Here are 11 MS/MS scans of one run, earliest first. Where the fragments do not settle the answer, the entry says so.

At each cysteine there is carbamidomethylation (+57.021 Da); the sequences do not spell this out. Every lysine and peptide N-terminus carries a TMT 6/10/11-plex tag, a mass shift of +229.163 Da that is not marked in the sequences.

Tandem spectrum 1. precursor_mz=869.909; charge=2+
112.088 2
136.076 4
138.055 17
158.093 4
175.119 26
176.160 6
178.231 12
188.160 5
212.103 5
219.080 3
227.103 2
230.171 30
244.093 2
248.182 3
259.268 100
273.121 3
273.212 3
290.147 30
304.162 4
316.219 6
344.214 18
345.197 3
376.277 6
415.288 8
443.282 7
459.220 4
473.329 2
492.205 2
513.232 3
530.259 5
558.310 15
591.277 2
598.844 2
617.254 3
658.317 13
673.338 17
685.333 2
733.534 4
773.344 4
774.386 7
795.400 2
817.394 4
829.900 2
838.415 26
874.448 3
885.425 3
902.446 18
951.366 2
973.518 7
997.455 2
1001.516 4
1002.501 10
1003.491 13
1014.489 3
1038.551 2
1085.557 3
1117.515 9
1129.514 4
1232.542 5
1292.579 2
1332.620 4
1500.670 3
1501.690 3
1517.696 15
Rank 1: NVN(deam)DTQVM(ox)VSDDR (99%)
PTMs: deamidation on N3 and oxidation on M8
Organism: Bacillus subtilis
Peaks accounted for: imm(R-NH3) 112.088; y1-NH3 158.093; y1 175.119; intact tag 230.171; y2-NH3 273.121; y2 290.147; a1 316.219; b1 344.214; a2 415.288; b2 443.282; y4 492.205; b3 558.310; y5 591.277; b4 673.338; b5 774.386; a6 874.448; b6-NH3 885.425; b6 902.446; a7 973.518; b7 1001.516; y10-CH4SO 1117.515; y11-CH4SO 1232.542

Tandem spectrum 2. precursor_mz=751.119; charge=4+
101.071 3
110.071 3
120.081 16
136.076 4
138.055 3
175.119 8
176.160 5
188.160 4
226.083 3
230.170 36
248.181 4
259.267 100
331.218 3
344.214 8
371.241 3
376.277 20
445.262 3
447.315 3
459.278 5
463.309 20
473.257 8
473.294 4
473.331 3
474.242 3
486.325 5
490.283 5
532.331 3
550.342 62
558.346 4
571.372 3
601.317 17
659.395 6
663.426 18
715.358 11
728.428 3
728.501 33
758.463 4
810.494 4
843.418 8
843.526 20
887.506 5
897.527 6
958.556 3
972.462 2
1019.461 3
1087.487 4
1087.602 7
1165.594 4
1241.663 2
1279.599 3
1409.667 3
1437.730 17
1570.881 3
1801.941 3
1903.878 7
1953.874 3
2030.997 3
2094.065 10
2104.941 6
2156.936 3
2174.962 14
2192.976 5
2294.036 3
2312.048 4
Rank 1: NEQNQEDNN(deam)DKDSNSFISSK (45%) / NEQNQEDN(deam)NDKDSNSFISSK (40%) / NEQNQEDNNDKDSN(deam)SFISSK (10%)
The peaks do not settle the modification site.
Organism: Bacillus subtilis
Peaks accounted for under the best match: imm(Q) 101.071; imm(F) 120.081; intact tag 230.170; b1 344.214; y1 376.277; a2 445.262; y2 463.309; b2 473.257; internal DK 473.294; y3-H2O 532.331; y3 550.342; b3 601.317; y4 663.426; b4 715.358; y5 810.494; b5 843.418; y6 897.527; b6 972.462; b7 1087.487; y10 1570.881; b12 1903.878; b14 2104.941; b15-NH3 2174.962

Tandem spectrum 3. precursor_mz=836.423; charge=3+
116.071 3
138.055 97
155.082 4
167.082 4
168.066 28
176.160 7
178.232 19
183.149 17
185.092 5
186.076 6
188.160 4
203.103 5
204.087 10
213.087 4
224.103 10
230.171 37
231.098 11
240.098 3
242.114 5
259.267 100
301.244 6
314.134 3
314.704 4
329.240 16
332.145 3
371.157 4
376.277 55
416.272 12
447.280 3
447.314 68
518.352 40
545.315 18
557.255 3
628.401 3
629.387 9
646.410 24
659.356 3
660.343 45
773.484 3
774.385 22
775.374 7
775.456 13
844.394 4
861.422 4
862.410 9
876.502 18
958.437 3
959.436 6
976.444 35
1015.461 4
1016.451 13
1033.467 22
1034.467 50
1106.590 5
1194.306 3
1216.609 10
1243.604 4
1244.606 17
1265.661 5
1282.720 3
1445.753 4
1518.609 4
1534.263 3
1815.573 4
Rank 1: VSEN(deam)NSN(deam)GPIGTTETEQAAK (85%) / VSENN(deam)SN(deam)GPIGTTETEQAAK (10%) / VSEN(deam)N(deam)SNGPIGTTETEQAAK (5%)
The peaks do not settle the modification site.
PTMs: deamidation on N4 and deamidation on N7
Organism: Bacillus subtilis
Peaks accounted for under the best match: internal GP 155.082; internal TT-H2O 185.092; internal TT 203.103; internal TE-H2O 213.087; intact tag 230.171; internal TE 231.098; a1 301.244; internal TTE-H2O 314.134; b1 329.240; internal TTE 332.145; y1 376.277; b2 416.272; y2 447.314; y3 518.352; b3 545.315; y4-H2O 628.401; y4-NH3 629.387; y4 646.410; b4 660.343; b5 774.385; y5 775.456; b6-NH3 844.394; b6 861.422; y6 876.502; b7-H2O 958.437; b7 976.444; b8-H2O 1015.461; b8 1033.467; y8 1106.590; b10 1243.604

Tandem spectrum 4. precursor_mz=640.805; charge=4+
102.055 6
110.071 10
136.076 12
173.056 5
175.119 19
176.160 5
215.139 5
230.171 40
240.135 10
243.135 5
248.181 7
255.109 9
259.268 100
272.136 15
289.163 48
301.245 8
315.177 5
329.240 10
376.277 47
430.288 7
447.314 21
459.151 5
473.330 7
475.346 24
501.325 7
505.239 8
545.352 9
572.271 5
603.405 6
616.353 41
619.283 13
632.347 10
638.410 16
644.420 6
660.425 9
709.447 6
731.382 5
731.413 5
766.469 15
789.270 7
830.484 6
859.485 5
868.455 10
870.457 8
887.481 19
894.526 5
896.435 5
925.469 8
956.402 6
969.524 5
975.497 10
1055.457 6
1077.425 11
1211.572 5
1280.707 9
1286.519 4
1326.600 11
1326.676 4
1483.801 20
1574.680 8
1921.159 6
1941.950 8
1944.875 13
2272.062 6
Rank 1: not identified

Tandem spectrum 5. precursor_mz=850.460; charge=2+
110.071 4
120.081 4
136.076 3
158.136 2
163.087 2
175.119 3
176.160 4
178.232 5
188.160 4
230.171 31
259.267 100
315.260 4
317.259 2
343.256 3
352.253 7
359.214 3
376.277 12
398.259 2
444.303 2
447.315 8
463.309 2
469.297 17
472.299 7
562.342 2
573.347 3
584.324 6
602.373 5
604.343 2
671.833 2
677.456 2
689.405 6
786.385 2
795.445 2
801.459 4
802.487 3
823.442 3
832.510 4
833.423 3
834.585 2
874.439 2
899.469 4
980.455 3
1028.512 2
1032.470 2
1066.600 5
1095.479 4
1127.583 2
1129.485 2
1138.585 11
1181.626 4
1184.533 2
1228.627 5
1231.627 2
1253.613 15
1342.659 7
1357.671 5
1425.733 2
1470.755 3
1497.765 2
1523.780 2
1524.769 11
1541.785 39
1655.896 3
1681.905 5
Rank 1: IETVEISDDAK plus a sodium ion in place of a proton (+21.982 Da), site not determined (90%)
Organism: Bacillus subtilis
Peaks accounted for: intact tag 230.171; a1 315.260; b1 343.256; y1 376.277; a2 444.303; y2 447.315; b2 472.299; y3 562.342; b3 573.347; y5 786.385; b5 801.459; y6 899.469; y7 1028.512; y8 1127.583; b8 1138.585; y9 1228.627; b9 1253.613; y10 1357.671

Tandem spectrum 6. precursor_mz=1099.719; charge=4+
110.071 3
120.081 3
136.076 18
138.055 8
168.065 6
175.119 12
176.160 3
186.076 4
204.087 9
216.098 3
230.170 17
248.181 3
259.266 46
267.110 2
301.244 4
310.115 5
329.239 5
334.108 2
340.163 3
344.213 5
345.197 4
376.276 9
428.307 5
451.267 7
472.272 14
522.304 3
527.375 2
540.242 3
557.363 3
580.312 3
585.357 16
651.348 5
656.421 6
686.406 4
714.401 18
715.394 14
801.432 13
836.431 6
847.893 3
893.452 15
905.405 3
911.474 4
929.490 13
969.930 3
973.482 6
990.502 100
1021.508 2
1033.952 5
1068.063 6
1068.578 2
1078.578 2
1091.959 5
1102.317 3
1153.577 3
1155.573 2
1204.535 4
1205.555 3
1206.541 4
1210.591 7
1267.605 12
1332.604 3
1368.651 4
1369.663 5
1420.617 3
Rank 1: NQLESQCDQSNDN(deam)GEM(ox)GAYFGYSGQTGGYPGGQAEYLR selected as M+1 (35%) / NQLESQCDQSN(deam)DN(deam)GEM(ox)GAYFGYSGQTGGYPGGQAEYLR (25%) / NQLESQCDQSN(deam)DNGEM(ox)GAYFGYSGQTGGYPGGQAEYLR selected as M+1 (5%) / NQLESQCDQSNDN(deam)GEM(ox)GAYFGYSGQ(deam)TGGYPGGQAEYLR (5%)
Peaks accounted for under the best match: imm(F) 120.081; imm(Y) 136.076; y1 175.119; internal SQ 216.098; intact tag 230.170; internal GEM(ox) 334.108; internal PGGQ 340.163; b1 344.213; y3 451.267; b2 472.272; internal PGGQAE 540.242; a3 557.363; y4 580.312; b3 585.357; y5 651.348; a4 686.406; b4 714.401; b5 801.432; y7 836.431; y8 893.452; b6-H2O 911.474; b6 929.490; y9-NH3 973.482; y9 990.502; y10 1153.577; b8 1204.535; y11 1210.591; y12 1267.605; b9 1332.604; y13 1368.651; y13 iso1 1369.663

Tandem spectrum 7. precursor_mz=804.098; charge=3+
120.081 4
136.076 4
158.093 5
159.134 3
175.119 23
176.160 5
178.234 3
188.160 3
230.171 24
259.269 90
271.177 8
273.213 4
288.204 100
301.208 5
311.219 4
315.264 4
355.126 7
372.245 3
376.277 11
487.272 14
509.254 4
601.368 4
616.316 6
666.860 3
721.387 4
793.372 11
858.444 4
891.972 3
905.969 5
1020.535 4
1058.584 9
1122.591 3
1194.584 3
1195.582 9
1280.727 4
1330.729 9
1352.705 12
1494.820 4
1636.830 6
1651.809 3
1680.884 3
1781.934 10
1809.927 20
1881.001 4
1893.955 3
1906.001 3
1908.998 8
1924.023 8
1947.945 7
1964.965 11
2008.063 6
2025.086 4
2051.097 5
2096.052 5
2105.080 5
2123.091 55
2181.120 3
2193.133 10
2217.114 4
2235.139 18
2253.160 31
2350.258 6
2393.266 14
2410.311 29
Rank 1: AADELEKDGISAEVVDLR, carrying a sodium ion in place of a proton (+21.982 Da) at an undetermined site (90%)
Organism: Bacillus subtilis
Peaks accounted for: y1-NH3 158.093; y1 175.119; intact tag 230.171; y2-NH3 271.177; a1 273.213; y2 288.204; b1 301.208; b2 372.245; b3 487.272; y5 601.368; b4 616.316; b6 858.444; y10 1058.584; b8 1352.705; b12 1680.884; a13 1781.934; b13 1809.927; a14 1881.001; y15-H2O 1906.001; b14 1908.998; y15 1924.023; b15 2008.063; b16-H2O 2105.080; b16 2123.091

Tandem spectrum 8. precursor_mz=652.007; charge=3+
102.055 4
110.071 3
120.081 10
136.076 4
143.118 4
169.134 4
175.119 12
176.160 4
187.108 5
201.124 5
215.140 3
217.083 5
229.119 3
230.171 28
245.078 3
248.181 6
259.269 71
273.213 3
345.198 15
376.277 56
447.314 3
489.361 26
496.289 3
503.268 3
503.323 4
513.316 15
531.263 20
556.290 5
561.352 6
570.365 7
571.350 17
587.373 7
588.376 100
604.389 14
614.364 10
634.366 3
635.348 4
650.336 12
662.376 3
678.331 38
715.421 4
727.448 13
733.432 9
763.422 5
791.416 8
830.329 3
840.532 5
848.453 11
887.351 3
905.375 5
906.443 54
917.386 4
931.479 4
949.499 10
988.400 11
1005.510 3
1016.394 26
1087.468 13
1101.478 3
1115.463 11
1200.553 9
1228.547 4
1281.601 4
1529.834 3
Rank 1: N(deam)GEFIDVTN(deam)EDLK (99%)
PTMs: deamidation on N1 and deamidation on N9
Organism: Bacillus subtilis
Peaks accounted for: imm(E) 102.055; imm(F) 120.081; intact tag 230.171; b1 345.198; y1 376.277; y2 489.361; a3 503.268; b3 531.263; y3 604.389; a4 650.336; b4 678.331; y4-H2O 715.421; y4 733.432; a5 763.422; b5 791.416; y5 848.453; b6 906.443; y6 949.499; b7 1005.510

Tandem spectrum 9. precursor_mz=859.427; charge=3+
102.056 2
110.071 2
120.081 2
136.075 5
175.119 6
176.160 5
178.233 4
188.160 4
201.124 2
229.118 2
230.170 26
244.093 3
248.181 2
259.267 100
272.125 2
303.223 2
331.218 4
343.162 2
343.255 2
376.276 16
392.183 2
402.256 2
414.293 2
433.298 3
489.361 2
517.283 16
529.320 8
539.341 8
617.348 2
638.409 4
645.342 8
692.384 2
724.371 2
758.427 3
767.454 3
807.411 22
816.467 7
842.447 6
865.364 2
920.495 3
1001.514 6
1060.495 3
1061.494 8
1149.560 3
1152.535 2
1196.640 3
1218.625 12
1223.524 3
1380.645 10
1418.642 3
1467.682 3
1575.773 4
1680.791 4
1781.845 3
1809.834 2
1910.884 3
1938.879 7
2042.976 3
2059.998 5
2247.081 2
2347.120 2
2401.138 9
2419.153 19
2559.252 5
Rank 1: TADQIQDELDSVNEEVYK and a sodium ion in place of a proton (+21.982 Da), position not fixed by the fragments (90%)
Organism: Bacillus subtilis
Peaks accounted for: imm(E) 102.056; imm(Y) 136.075; intact tag 230.170; a1 303.223; b1 331.218; internal VNE 343.162; y1 376.276; internal EVY 392.183; b2 402.256; b3 517.283; y2 539.341; a4 617.348; y3 638.409; b4 645.342; b5 758.427; y4 767.454; b7 1001.514; y8 1196.640; b10 1380.645; b11 1467.682; y11 1575.773; b13 1680.791; a14 1781.845; b14 1809.834; a15 1910.884; b15 1938.879; y15-NH3 2042.976; y15 2059.998

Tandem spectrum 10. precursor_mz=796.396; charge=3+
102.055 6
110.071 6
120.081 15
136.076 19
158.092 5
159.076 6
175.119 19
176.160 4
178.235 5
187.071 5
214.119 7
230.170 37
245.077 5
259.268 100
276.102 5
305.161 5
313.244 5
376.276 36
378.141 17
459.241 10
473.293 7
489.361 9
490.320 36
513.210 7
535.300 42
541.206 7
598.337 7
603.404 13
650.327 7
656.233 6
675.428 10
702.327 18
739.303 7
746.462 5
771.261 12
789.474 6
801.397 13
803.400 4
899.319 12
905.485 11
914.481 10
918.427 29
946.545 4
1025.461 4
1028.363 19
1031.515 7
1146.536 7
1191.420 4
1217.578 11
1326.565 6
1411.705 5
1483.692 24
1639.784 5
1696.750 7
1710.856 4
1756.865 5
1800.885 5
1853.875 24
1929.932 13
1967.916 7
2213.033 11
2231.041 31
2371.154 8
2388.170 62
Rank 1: NDENVLVFGEDVGVNGGVFR with a sodium ion in place of a proton (+21.982 Da) (unlocalised) (40%)
Peaks accounted for: imm(E) 102.055; imm(F) 120.081; y1-NH3 158.092; y1 175.119; internal GGV 214.119; intact tag 230.170; y2-NH3 305.161; b2 459.241; y5 535.300; b4 702.327; b5 801.397; b6 914.481; b11 1483.692; b13 1639.784

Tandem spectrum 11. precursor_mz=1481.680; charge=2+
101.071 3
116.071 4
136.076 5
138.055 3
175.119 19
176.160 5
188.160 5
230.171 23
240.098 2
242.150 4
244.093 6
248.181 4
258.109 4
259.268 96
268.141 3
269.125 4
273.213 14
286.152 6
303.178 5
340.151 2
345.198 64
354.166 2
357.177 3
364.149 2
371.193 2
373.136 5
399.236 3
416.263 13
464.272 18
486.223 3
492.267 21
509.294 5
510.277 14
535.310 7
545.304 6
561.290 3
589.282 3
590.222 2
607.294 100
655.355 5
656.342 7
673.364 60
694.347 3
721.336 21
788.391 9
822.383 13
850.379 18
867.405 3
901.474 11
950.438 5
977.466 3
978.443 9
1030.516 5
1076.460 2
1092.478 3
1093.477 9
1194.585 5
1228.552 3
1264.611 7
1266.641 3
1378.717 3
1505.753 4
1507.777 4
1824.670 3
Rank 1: DFN(deam)NEQNYSDQIAYEIDQEIQR (98%)
PTMs: deamidation on N3
Organism: Bacillus subtilis
Peaks accounted for: imm(Q) 101.071; imm(Y) 136.076; y1 175.119; intact tag 230.171; internal EQ-H2O 240.098; internal QI 242.150; internal NE 244.093; internal EQ 258.109; y2-NH3 286.152; y2 303.178; b1 345.198; internal DQI 357.177; internal AYE 364.149; internal QEI 371.193; internal DQE 373.136; y3-NH3 399.236; y3 416.263; a2 464.272; internal EIDQ 486.223; b2 492.267; y4 545.304; b3-H2O 589.282; b3 607.294; y5-H2O 655.355; y5-NH3 656.342; y5 673.364; b4 721.336; y6 788.391; a5 822.383; b5 850.379; y7 901.474; a6 950.438; b6 978.443; y8 1030.516; b7 1092.478; y10 1264.611; y12 1505.753

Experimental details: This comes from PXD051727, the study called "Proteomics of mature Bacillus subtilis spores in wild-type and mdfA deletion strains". Sample species: Bacillus subtilis PY79. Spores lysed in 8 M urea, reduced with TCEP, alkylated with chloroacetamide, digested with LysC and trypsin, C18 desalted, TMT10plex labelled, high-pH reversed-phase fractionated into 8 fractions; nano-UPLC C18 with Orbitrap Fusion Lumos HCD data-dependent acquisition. The sample: strain: PY79; material: mature spores; extract: high pH reversed-phase peptide fraction; fraction: 1. Protease for the digest: trypsin.